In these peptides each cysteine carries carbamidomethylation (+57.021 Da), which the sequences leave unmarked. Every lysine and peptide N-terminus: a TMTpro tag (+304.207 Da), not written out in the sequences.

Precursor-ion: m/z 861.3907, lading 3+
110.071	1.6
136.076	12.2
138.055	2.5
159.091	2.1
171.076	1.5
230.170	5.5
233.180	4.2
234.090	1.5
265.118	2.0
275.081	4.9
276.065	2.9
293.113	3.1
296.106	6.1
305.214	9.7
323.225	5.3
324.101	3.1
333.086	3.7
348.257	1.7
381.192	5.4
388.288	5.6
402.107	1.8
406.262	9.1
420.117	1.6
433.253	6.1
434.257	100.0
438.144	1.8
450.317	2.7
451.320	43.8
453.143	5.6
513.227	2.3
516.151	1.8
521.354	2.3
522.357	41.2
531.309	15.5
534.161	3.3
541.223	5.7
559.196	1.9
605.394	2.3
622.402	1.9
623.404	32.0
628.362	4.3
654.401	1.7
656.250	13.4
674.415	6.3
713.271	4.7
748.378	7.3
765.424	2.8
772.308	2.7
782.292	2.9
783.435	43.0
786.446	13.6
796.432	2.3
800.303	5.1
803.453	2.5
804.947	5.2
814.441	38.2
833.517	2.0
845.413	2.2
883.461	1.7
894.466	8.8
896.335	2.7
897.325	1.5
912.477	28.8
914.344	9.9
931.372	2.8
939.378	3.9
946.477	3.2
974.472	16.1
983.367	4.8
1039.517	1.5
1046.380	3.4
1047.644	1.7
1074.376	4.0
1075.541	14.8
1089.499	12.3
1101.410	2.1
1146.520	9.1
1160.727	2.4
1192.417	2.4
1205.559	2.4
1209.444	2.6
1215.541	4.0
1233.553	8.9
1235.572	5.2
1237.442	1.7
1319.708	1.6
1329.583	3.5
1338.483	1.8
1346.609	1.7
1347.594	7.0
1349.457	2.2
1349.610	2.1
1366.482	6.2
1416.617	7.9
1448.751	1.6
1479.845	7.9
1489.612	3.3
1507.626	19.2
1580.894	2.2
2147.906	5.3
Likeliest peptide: EPPWCDGSNCYECTAK (confident, 99%)
Molecular formula: C97[13C]14H166N24[15N]4O36S3
Calculated mass: 2581.1533 Da
Matched intensity: 77%
Cleavages seen: 15 of 15
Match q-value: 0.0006
Measured neutral mass: 2581.150 Da
Order taken from the database: none
Fragment matches: 136.08 is imm. Y | 159.09 is imm. W | 265.12 is internal YE-CO | 275.08 is internal NC | 276.07 is internal CD | 293.11 is internal YE | 296.11 is internal CY-CO | 305.21 is tag ion | 324.10 is internal CY | 333.09 is internal CDG | 381.19 is internal PPW | 406.26 is a1 | 420.12 is internal CDGS | 434.26 is b1 | 438.14 is internal NCY | 451.32 is y1 | 453.14 is internal CYE | 522.36 is y2 | 531.31 is b2 | 541.22 is internal PPWC | 559.20 is internal PWCD | 605.39 is y3-H2O | 623.40 is y3 | 628.36 is b3 | 656.25 is internal PPWCD | 713.27 is internal PPWCDG | 765.42 is y4-H2O | 783.44 is y4 | 786.45 is a4 | 796.43 is b4-H2O | 814.44 is b4 | 894.47 is y5-H2O | 912.48 is y5 | 946.48 is a5 | 974.47 is b5 | 1075.54 is y6 | 1089.50 is b6 | 1146.52 is b7 | 1205.56 is a8 | 1215.54 is b8-H2O | 1233.55 is b8 | 1235.57 is y7 | 1329.58 is b9-H2O | 1347.59 is b9 | 1349.61 is y8 | 1489.61 is b10-H2O | 1507.63 is b10

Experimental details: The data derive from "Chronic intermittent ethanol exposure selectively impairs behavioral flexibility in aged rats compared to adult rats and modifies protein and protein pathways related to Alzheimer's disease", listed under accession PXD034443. Source organism: Rattus norvegicus. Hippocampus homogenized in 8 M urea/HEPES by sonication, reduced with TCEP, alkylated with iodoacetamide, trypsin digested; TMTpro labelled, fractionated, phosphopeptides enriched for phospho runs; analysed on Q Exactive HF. The sample: material: hippocampus; time: aged (70 weeks old at start); tmt mix: ethanol gavage and water gavage rats; fraction: 19. Proteins were subjected to digestion with trypsin. The mass spectrometer used for acquisition was Q Exactive HF.